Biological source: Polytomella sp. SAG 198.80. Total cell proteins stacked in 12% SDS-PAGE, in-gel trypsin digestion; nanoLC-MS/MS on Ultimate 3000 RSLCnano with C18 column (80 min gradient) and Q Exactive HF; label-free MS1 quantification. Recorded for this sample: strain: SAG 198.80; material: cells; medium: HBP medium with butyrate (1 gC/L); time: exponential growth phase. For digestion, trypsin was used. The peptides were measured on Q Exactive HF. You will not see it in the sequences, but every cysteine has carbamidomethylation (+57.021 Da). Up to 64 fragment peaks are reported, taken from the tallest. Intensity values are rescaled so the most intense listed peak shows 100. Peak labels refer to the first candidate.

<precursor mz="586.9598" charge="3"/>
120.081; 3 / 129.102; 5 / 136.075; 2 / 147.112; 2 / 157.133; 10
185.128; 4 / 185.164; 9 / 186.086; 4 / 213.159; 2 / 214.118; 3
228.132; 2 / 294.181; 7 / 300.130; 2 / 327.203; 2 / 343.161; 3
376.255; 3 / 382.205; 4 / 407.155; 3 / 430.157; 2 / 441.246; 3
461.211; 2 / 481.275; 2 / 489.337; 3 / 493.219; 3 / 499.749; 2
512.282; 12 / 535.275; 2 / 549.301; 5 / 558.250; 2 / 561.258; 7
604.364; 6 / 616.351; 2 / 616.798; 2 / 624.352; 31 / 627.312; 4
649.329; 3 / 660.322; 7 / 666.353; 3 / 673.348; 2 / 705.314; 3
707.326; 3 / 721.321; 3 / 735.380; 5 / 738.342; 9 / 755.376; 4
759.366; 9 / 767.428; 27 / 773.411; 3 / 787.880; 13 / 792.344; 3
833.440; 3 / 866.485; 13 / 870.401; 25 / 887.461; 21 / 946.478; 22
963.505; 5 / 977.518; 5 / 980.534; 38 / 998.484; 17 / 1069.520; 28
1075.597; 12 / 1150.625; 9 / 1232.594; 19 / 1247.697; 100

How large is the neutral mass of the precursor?
1757.858 Da [(m/z − 1.00728) × 3].

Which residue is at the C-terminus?
K, that is, lysine.

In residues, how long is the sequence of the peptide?
Its length is 15 residues.

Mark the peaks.
y1 147.112
y2 294.181
y3 441.246
y4 512.282
y5 627.312
y6 755.376
y7 870.401
y8 998.484
y8^2 499.749
y9 1069.520
y9^2 535.275
y10 1232.594
y10^2 616.798
y12^2 738.342
y13^2 787.880
b2 185.128
y1-18 129.102
a2 157.133
VNE internal 343.161
NEY internal 407.155
DQDA internal 430.157
immonium F 120.081
immonium Y 136.075

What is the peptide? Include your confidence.
AIVNEYAKDQDAFFK
Match probability: 99%
Close rivals: n/a
Another precursor seems to contribute: VLNANPGINVYDITKK (3+), giving b2 213.159, b3 327.203, y3 376.255, y4 489.337, y5 604.364, b7 666.353, y6 767.428, y8 980.534, y11 1247.697